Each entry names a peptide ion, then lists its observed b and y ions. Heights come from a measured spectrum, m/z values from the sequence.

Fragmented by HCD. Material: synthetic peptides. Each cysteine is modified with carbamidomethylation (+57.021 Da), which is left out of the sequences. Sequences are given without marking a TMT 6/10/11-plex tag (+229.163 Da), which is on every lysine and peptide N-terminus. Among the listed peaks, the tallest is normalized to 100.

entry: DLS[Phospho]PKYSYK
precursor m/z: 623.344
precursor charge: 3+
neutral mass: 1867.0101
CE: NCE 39
# mass	Relative intensity	assignment
345.197	63	b1
376.276	24	y1
458.281	18	b2
539.339	12	y2
622.376	100	y6^2+
626.371	22	y3
789.434	19	y4

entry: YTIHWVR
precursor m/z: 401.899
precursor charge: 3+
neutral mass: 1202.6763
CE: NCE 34
# mass	Relative intensity	assignment
175.119	33	y1
274.187	24	y2
299.166	37	y4^2+
355.708	1	y5^2+
372.716	5	b4^2+
393.234	33	b1
460.267	100	y3
465.755	1	b5^2+
494.281	97	b2
597.326	37	y4
607.365	46	b3
710.410	2	y5
744.424	5	b4
811.457	4	y6

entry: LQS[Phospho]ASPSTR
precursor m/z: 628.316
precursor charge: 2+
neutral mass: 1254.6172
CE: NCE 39
# mass	Relative intensity	assignment
175.119	100	y1
276.167	8	y2
343.254	45	b1
460.251	34	y4
471.313	65	b2
547.283	18	y5
618.321	21	y6

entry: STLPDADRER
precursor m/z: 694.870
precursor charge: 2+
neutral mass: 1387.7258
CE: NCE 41
# mass	Relative intensity	assignment
175.119	49	y1
304.162	40	y2
317.202	38	b1
418.250	100	b2
460.263	38	y3
531.334	70	b3
543.293	20	b8^2+
607.814	41	b9^2+
646.327	19	y5
743.414	87	b5
814.451	4	b6
929.478	42	b7
1214.621	18	b9

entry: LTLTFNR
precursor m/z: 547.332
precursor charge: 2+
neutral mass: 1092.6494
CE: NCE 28
# mass	Relative intensity	assignment
175.119	100	y1
289.162	5	y2
343.254	71	b1
436.230	4	y3
444.302	21	b2
557.386	37	b3
650.362	16	y5
658.434	64	b4
751.410	59	y6
805.502	33	b5
919.545	44	b6

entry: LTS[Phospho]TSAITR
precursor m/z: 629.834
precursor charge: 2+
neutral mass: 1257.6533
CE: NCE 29
# mass	Relative intensity	assignment
175.119	94	y1
276.167	37	y2
343.254	67	b1
389.251	26	y3
444.302	26	b2
460.288	33	y4
547.320	25	y5
648.367	100	y6
870.417	24	b6
916.414	12	y8
983.501	24	b7

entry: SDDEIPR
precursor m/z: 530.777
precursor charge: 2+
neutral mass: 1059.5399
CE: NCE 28
# mass	Relative intensity	assignment
175.119	23	y1
272.172	29	y2
385.256	53	y3
432.229	32	b2
514.298	94	y4
547.256	100	b3
629.325	30	y5
676.299	64	b4
789.383	55	b5

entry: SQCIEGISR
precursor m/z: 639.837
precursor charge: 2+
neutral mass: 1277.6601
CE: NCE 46
# mass	Relative intensity	assignment
175.119	100	y1
262.151	21	y2
317.202	41	b1
375.235	5	y3
432.257	69	y4
445.261	55	b2
561.299	13	y5
605.291	88	b3
674.383	9	y6
718.376	21	b4
834.414	7	y7
847.418	21	b5
904.440	23	b6
962.472	3	y8
1017.524	1	b7

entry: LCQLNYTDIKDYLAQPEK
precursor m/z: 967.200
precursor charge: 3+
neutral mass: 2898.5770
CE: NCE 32
# mass	Relative intensity	assignment
343.254	20	b1
376.276	33	y1
503.285	8	b2
505.318	4	y2
602.371	100	y3
631.344	13	b3
730.430	19	y4
744.428	13	b4
775.453	13	y9^2+
801.467	30	y5
831.995	73	y10^2+
854.479	19	b10^2+
858.471	12	b5
889.509	8	y11^2+
911.992	74	b11^2+
914.551	13	y6
940.032	9	y12^2+
993.524	33	b12^2+
1021.534	14	b6
1050.066	38	b13^2+
1077.614	27	y7
1078.586	20	y14^2+
1085.585	40	b14^2+
1122.582	4	b7
1135.128	10	y15^2+
1149.614	65	b15^2+
1192.641	12	y8
1199.157	5	y16^2+
1237.608	38	b8
1262.661	10	b17^2+
1279.172	16	y17^2+
1350.693	5	b9
1549.899	2	y9
1778.010	4	y11